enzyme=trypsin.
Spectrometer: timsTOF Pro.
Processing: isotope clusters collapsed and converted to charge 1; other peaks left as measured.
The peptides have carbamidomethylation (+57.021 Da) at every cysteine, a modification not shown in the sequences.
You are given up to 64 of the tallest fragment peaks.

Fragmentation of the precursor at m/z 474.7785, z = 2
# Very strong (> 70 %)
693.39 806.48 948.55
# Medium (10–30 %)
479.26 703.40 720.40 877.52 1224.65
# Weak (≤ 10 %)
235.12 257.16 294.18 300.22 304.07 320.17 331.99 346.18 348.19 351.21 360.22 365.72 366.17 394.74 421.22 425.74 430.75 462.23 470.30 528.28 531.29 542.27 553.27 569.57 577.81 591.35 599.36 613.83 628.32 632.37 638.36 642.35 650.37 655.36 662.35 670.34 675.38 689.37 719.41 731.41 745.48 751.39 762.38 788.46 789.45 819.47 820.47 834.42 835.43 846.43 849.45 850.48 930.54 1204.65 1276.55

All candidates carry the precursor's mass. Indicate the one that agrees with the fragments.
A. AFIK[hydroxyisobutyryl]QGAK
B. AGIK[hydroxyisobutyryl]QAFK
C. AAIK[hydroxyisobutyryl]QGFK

The answer is C. How many b and y ions does each candidate match? 2 for A, 2 for B and 7 for C.

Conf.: 90%
Annotated peaks: 294.18 y2, 351.21 y3, 430.75 y7-NH3++, 462.23 y4-NH3, 470.30 b4, 479.26 y4, 638.36 b6-NH3, 693.39 y5, 789.45 y6-NH3, 806.48 y6, 877.52 y7, 948.55 p